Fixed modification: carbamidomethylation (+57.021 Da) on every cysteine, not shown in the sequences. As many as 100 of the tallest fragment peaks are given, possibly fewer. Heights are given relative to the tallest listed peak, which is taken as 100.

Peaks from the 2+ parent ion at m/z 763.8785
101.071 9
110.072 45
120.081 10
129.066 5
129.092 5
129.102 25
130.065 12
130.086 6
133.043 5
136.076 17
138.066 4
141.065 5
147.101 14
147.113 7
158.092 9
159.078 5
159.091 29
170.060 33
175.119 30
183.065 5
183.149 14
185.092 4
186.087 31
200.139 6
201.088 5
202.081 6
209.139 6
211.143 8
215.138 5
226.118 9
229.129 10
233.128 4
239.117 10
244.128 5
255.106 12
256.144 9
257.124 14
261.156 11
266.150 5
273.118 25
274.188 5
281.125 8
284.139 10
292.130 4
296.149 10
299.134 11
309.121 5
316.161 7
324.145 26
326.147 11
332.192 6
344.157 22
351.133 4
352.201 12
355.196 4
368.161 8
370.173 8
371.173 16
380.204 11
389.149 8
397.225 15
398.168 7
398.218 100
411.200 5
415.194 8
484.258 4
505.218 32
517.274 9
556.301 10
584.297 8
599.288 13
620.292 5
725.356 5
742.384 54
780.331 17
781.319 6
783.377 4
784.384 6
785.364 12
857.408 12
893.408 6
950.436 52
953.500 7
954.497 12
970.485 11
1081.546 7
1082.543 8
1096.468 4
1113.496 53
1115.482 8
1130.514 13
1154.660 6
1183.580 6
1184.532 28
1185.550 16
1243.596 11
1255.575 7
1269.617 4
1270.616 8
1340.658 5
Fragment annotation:
101.071 → immonium Q
129.102 → y1-18
130.086 → y1-17
133.043 → immonium C(cam)
147.113 → y1
159.091 → immonium W
244.128 → y2-17
256.144 → a2
257.124 → GQA internal
261.156 → y2
284.139 → b2
332.192 → y3
371.173 → PLC internal
389.149 → CID internal
397.225 → b3
398.168 → DPQG internal
411.200 → PQGQ internal
484.258 → PLCI internal
517.274 → y5
599.288 → PLCID internal
725.356 → y7-17
742.384 → y7
785.364 → b6
857.408 → y8
970.485 → y9
1113.496 → y10-17
1130.514 → y10
1243.596 → y11
1340.658 → y12
Top candidate: WPLCIDPQGQANK
Confidence: 99%
Elemental formula: C67H103N19O20S
Intensity explained: 30%
Bonds covered: 10 of 12
Protein: Uncharacterized protein (CHLRE_12g555950v5, A0A2K3D5V4)
Residues: 3614-3626
Taxon: Chlamydomonas reinhardtii
Measured neutral mass: 1525.742 Da
Order taken from the database: P7-Q8, G9-Q10
Apparently also in the isolation window: ASNAAYGLCCWVR/2 at m/z 764.35, with b2 159.078, y1 175.119, b3 273.118, y2 274.188, b4 344.157, b5 415.194, y4 620.292, y5 780.331, y6 893.408, y7 950.436, y9 1184.532, y10 1255.575

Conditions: Organism: Chlamydomonas reinhardtii. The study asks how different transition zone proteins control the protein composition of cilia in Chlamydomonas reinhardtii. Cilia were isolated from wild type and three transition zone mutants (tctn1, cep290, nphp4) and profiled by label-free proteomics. Sample conditions: strain: 21gr (CC-1690, mt+); genotype: wild type; material: cilia. Digestion was done with trypsin. These are HCD spectra acquired on Q Exactive HF.